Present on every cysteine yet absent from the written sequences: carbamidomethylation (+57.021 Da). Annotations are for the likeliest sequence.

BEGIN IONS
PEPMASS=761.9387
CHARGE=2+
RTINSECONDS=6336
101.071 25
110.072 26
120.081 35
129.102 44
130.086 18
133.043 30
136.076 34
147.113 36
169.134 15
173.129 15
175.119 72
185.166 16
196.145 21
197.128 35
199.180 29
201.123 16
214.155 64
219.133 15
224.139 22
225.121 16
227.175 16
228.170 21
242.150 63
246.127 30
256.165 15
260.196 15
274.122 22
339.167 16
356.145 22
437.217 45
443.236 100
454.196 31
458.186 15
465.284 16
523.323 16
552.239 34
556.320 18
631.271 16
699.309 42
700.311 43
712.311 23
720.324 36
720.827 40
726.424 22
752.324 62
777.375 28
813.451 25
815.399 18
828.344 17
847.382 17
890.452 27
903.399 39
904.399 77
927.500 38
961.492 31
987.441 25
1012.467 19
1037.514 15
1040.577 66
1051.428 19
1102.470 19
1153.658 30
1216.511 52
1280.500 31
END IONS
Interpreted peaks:
y1: 175.119
y4: 443.236
y5: 556.320
y7: 726.424
y8: 813.451
y9: 927.500
y10: 1040.577
y11: 1153.658
b3: 242.150
b3-H2O: 224.139
b5-H2O: 465.284
a2: 101.071
a3: 214.155
Candidate: GALQILNSGIIPGNR
Match confidence: 0.99
Modified residues: none | Formula: C66H115N21O20 | Monoisotopic mass: 1521.8627 Da | Explained intensity: 29% | Backbone bonds with an ion: 9 of 14 | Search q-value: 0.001

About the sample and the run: Proteins were proteolysed with trypsin. These are HCD spectra.